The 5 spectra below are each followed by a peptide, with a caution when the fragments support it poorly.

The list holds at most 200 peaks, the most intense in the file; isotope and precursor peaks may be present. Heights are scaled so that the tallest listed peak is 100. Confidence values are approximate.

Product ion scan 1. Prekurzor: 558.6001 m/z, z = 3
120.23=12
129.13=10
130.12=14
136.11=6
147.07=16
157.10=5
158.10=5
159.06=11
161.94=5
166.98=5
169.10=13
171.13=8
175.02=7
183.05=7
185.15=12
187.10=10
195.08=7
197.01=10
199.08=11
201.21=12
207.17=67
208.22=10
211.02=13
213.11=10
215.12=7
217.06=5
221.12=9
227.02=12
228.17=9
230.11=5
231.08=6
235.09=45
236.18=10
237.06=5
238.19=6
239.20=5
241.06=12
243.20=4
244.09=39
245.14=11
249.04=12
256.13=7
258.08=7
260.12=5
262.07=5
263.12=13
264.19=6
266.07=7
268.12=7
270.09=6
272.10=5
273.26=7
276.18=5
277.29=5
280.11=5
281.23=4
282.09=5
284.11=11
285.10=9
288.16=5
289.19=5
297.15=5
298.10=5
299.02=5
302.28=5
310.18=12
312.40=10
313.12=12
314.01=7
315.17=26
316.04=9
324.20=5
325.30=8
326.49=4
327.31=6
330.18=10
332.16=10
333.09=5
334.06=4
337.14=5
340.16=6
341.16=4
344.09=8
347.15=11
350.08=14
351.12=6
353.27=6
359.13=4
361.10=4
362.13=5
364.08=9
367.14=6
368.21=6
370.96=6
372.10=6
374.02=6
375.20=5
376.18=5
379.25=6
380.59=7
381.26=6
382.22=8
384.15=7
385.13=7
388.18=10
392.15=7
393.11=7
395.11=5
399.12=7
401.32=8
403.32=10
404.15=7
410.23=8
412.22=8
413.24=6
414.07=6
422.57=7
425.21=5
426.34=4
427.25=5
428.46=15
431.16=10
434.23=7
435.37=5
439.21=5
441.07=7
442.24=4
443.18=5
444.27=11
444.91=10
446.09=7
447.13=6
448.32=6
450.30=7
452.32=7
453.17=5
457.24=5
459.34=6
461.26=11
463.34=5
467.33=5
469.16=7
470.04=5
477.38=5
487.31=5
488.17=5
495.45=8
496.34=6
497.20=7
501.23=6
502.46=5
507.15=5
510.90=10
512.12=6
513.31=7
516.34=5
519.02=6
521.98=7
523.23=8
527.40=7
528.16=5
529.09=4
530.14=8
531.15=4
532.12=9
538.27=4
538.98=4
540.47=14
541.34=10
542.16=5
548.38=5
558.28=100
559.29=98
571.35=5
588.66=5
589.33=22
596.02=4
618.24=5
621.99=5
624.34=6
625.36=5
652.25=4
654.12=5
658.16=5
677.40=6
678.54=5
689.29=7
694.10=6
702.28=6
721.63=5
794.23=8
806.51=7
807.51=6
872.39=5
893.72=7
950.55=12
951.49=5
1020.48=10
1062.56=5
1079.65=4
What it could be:
1. SFDFEGSLS[+79.9663]PVIAPK: 98%
Molecular formula: C74H113N16O26P
Ion assignments:
y_1	147.07
y_2	244.09
y_3	315.17
y_5	527.40
y_6	624.34
y_11(2+)	589.33
b_2	235.09
b_3	350.08
b_4	497.20
y_3-H2O	297.15
y_4-H2O	410.23
y_8-H3PO4	806.51
y_10-H3PO4	950.55
y_11-H3PO4	1079.65
b_2-H2O	217.06
a_2	207.17
y_10-H3PO4 M+1	951.49

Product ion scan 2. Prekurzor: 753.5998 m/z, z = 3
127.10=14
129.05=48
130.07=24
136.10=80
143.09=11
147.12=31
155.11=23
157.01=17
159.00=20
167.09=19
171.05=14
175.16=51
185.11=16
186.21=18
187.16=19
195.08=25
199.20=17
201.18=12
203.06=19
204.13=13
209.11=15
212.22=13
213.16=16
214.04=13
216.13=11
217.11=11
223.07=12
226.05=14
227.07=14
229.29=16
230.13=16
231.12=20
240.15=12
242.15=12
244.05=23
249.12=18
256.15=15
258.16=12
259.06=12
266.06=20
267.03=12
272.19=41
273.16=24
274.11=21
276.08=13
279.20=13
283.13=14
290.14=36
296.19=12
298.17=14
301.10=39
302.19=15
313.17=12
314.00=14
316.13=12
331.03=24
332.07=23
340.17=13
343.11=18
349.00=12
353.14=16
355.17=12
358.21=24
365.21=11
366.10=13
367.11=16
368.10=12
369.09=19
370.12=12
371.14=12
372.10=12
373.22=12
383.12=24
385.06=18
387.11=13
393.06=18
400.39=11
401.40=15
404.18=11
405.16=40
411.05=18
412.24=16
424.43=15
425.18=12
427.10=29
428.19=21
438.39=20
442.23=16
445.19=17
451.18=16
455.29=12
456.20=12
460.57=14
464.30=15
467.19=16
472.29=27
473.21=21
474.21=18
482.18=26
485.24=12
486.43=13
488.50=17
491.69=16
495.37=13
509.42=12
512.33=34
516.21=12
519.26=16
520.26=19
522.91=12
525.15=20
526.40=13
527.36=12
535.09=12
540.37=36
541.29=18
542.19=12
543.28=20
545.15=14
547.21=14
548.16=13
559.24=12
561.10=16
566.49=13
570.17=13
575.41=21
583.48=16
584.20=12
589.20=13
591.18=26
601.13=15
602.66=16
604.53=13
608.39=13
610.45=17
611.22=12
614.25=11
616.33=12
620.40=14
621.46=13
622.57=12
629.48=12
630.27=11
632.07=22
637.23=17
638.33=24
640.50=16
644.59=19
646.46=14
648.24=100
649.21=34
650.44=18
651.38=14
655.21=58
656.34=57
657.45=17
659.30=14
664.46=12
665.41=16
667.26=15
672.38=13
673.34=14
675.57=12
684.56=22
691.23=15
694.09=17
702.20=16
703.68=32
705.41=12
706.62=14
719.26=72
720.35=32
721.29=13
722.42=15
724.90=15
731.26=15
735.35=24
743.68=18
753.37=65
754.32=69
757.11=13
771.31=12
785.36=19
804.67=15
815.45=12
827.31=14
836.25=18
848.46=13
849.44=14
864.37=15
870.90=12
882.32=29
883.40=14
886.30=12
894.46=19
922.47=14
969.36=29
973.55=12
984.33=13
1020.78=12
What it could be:
1. DDTSAASSDSDS[+79.9663]ASYAGADDDR: 30%
2. DDTSAASSDS[+79.9663]DSASYAGADDDR: 20%
3. DDTSAASS[+79.9663]DSDSASYAGADDDR: 15%
4. DDTSAAS[+79.9663]SDSDSASYAGADDDR: 15%
The peaks do not settle the modification site.
Ion assignments for the first candidate:
y_1	175.16
y_2	290.14
y_3	405.16
y_4	520.26
y_5	591.18
y_7	719.26
y_8	882.32
y_9	969.36
y_13(2+)	705.41
b_2	231.12
b_8	735.35
a_2 or y_3(2+)	203.06
y_6 or b_7	648.24
immonium Y	136.10
y_7 M+1	720.35
y_8 M+1	883.40

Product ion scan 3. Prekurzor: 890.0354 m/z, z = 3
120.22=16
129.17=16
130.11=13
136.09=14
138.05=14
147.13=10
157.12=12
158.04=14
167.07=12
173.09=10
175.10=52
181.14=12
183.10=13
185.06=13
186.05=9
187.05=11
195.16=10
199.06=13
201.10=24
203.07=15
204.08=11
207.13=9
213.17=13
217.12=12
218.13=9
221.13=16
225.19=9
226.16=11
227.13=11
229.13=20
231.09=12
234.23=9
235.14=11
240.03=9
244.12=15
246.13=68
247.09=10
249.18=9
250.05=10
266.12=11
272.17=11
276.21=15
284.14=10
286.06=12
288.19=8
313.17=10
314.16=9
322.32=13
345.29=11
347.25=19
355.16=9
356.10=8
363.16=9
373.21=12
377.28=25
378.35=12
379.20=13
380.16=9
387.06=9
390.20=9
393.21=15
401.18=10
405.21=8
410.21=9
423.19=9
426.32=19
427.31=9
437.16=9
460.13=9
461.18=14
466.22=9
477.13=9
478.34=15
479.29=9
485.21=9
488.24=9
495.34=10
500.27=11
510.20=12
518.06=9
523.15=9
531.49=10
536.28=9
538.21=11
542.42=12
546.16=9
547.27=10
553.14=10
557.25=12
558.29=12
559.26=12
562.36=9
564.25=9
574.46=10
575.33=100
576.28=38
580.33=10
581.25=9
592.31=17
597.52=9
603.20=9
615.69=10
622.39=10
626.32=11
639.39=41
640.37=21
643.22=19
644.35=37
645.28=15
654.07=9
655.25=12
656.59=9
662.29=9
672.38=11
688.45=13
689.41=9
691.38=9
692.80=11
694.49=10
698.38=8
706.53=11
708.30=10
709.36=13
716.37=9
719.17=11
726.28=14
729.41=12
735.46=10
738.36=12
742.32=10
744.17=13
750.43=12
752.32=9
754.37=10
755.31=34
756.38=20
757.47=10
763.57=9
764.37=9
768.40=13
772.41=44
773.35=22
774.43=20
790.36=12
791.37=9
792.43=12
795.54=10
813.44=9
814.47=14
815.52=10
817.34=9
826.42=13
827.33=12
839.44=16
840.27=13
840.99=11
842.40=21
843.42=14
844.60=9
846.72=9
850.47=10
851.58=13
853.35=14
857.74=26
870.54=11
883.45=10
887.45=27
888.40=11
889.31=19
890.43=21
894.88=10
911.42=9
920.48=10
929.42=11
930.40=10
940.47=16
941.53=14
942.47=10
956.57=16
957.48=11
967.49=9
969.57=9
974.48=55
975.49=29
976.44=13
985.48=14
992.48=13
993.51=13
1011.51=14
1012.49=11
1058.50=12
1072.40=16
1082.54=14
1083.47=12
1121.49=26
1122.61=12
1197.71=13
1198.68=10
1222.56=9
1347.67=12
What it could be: no reliable match

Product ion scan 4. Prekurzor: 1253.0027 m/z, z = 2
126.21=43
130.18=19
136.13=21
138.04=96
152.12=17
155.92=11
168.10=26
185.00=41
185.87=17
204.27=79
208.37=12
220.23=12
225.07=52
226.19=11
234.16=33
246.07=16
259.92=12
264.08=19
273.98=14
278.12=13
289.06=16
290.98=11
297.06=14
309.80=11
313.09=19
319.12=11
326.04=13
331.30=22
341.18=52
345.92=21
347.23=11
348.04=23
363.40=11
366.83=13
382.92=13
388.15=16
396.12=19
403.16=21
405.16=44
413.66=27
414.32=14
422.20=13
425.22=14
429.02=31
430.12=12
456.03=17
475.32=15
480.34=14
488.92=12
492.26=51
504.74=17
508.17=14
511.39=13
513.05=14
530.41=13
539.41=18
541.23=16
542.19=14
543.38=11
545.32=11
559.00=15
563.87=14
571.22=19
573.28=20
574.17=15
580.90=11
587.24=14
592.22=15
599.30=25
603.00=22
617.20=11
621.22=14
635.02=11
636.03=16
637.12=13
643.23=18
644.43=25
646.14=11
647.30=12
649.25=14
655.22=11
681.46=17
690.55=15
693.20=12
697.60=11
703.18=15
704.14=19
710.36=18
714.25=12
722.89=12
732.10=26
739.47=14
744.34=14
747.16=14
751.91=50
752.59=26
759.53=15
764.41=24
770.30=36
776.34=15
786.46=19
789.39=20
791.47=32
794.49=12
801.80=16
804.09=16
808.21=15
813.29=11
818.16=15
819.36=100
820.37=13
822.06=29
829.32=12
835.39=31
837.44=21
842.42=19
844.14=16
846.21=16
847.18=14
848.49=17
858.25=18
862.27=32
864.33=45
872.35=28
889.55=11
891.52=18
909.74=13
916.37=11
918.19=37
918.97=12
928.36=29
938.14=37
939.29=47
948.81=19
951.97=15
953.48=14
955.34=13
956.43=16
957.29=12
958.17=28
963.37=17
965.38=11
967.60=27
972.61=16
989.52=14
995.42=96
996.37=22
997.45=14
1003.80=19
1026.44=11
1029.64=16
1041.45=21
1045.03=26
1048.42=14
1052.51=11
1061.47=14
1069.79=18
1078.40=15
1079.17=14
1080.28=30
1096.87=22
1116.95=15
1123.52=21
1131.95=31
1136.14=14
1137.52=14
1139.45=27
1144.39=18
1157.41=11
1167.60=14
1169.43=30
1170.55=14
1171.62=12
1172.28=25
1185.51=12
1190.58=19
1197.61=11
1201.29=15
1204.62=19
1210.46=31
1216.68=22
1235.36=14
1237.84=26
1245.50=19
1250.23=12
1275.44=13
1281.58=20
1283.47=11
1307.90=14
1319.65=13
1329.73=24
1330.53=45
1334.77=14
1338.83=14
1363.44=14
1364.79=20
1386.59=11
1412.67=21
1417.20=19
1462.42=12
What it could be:
1. HSGFSTSDHS[+79.9663]TANTPQDYSGNSK: 55%
2. HSGFSTSDHST[+79.9663]ANTPQDYSGNSK: 20%
3. HSGFSTSDHSTANT[+79.9663]PQDYSGNSK: 20%
The peaks do not settle the modification site.
Ion assignments for the first candidate:
y_2	234.16
y_4	405.16
y_5	492.26
y_6	655.22
y_7	770.30
y_9	995.42
y_11	1210.46
y_12	1281.58
b_2	225.07
b_4	429.02
b_6	617.20
b_9	956.43
y_4-NH3	388.15
b_3-H2O	264.08
a_9	928.36
b_6-H2O or b_12-H3PO4(2+)	599.30
b_8 or b_16-H3PO4(2+)	819.36
immonium Y	136.13
b_4 M+1	430.12
b_9 M+1	957.29
y_9 M+1	996.37

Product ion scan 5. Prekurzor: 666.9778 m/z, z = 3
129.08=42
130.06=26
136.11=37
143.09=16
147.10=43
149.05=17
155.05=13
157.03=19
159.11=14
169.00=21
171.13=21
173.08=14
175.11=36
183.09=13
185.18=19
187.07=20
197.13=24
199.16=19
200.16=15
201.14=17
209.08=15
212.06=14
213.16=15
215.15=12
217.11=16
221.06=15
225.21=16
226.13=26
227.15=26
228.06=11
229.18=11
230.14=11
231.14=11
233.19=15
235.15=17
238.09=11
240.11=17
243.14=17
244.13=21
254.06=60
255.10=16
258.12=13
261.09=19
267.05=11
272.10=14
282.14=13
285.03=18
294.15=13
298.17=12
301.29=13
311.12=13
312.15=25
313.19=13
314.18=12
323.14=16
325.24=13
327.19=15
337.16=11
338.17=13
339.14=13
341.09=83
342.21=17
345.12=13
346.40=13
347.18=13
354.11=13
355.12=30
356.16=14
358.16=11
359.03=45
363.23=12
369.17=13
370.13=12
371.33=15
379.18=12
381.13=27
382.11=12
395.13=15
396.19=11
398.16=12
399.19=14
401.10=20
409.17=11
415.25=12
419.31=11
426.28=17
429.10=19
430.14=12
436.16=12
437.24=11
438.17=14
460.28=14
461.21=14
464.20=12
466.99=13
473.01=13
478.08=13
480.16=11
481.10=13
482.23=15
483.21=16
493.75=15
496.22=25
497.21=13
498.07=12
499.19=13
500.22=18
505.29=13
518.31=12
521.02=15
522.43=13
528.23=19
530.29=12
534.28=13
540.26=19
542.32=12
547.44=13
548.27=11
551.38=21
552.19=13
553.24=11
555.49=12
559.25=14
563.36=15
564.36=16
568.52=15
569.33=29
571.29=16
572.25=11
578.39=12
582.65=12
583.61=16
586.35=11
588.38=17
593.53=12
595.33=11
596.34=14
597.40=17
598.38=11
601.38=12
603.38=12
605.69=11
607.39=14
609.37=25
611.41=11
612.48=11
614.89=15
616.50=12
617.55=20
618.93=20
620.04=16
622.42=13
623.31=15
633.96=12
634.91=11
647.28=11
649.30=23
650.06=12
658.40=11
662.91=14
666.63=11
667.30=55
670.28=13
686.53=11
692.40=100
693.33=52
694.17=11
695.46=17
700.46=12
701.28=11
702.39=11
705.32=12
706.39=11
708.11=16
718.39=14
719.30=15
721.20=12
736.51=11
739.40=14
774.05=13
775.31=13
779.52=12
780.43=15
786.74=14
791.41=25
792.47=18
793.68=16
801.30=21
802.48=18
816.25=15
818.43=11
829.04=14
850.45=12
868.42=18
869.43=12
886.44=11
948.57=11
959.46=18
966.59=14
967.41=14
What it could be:
1. RPSLDS[+79.9663]TENQVPVDSFK: 55%
2. RPSLDST[+79.9663]ENQVPVDSFK: 30%
3. RPS[+79.9663]LDSTENQVPVDSFK: 10%
The peaks do not settle the modification site.
Ion assignments for the first candidate:
y_1	147.10
y_2	294.15
y_3	381.13
y_4	496.22
y_5	595.33
y_6	692.40
y_7	791.41
b_2	254.06
b_3	341.09
b_5	569.33
b_7-H3PO4	739.40
a_1 or y_1-H2O	129.08
y_6 M+1	693.33

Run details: The specimen is from Mus musculus. What were the spectra measured on? Orbitrap Fusion Lumos. Low-resolution MS/MS; allow 0.5 m/z on fragment masses.